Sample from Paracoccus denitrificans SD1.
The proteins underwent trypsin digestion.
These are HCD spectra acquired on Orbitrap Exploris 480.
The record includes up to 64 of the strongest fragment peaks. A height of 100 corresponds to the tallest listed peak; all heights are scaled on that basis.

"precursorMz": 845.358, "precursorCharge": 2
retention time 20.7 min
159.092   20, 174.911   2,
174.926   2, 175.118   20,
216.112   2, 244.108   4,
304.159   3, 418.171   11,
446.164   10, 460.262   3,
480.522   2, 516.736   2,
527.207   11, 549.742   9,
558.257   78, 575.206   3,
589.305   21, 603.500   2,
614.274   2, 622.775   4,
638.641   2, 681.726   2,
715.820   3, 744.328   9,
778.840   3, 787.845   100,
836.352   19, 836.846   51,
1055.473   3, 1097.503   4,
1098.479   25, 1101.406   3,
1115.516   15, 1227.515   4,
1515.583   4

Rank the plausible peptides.
DSGWEPANEDERER (99%)

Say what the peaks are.
W immonium (159.09), y1 (175.12), int. GW-CO (216.11), int. GW (244.11), y2 (304.16), a4 (418.17), b4 (446.16), y3 (460.26), int. PANED (527.21), y9-NH3^2+ (549.74), y9^2+ (558.26), b5 (575.21), y4 (589.31), y10-NH3^2+ (614.27), y10^2+ (622.78), y11^2+ (715.82), y12^2+ (744.33), y13-H2O^2+ (778.84), y13^2+ (787.85), precursor-H2O^2+ (836.35), precursor-NH3^2+ (836.85), y9-H2O (1097.50), y9-NH3 (1098.48), b10 (1101.41), y9 (1115.52), y10-NH3 (1227.52), b13 (1515.58)